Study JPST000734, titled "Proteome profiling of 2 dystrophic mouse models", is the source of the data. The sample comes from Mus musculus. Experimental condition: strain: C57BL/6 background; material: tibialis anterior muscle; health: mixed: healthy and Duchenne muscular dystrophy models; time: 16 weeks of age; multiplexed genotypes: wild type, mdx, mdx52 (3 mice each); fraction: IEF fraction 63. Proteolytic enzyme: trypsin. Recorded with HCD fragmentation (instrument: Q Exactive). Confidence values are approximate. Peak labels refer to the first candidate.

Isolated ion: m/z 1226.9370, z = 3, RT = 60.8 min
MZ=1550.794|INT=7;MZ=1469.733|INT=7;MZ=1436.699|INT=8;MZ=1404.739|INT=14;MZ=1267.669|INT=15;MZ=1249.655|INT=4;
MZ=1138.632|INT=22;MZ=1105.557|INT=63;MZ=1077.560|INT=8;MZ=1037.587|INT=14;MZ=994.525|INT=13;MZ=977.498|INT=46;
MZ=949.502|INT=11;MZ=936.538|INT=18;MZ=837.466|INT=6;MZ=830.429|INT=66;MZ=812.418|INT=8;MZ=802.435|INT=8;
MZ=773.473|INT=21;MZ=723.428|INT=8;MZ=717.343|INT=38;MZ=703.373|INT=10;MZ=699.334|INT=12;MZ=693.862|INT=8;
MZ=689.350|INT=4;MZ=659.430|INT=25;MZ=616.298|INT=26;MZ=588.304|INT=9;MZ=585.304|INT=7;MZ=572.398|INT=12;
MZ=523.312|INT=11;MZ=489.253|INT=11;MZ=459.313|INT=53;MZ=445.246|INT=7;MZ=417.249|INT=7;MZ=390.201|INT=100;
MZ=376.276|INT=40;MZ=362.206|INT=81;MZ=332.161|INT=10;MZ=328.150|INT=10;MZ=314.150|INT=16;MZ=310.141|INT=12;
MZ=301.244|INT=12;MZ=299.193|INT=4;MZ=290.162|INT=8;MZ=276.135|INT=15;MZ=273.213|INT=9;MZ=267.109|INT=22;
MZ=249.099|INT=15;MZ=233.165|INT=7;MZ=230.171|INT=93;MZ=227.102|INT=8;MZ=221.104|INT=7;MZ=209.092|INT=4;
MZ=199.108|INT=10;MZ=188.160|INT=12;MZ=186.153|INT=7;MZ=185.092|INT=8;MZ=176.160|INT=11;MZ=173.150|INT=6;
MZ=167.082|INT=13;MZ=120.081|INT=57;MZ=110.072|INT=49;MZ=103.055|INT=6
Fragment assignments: y1 +K[+229.1629] 376.276, y2 +M[+15.9949] 523.312, y4 +SI 723.428, y5 +N 837.466, b1 +[+229.1629]-C[+57.0215] 390.201, b3 +PE 616.298, b4 +T 717.343, b5 +L 830.429, b6 +F 977.498, b7 +Q 1105.557, b10 +PSF 1436.699, y2-CH4SO 459.313, y3-CH4SO 572.398, y4-CH4SO 659.430, y5-CH4SO 773.473, y6-CH4SO 936.538, y7-CH4SO 1037.587, y8-CH4SO 1138.632, y9-CH4SO 1267.669, y10-CH4SO 1404.739, b4-H2O 699.334, b5-H2O 812.418, a1 362.206, a3 588.304, a4 689.350, a5 802.435, a6 949.502, a7 1077.560, internal-PS-H2O 167.082, internal-PS 185.092, internal-PE-CO 199.108, internal-PE-H2O 209.092, internal-PE 227.102, internal-HE-H2O 249.099, internal-HE 267.109, internal-FQ 276.135, internal-PET-H2O 310.141, internal-PSF-H2O 314.150, internal-PET 328.150, internal-PSF 332.161, internal-PSFI 445.246, imm(H) 110.072, imm(F) 120.081, intact tag 230.171
Top candidate: [+229.1629]-C[+57.0215]PETLFQPSFIGM[+15.9949]ESAGIHETTYNSIM[+15.9949]K[+229.1629] (90%)
Mods: a TMT 6/10/11-plex tag on the N-terminus, carbamidomethylation on C1, oxidation on M13, oxidation on M27 and a TMT 6/10/11-plex tag on K28; Chemical formula: C156[13C]8H254N36[15N]2O51S3; Theoretical neutral mass: 3677.7821 Da; Cleavages seen: 11 of 27; Observed mass: 3677.789 Da; Stretches of unproven order: P2-E3, P8-F10, I11-Y23, S25-I26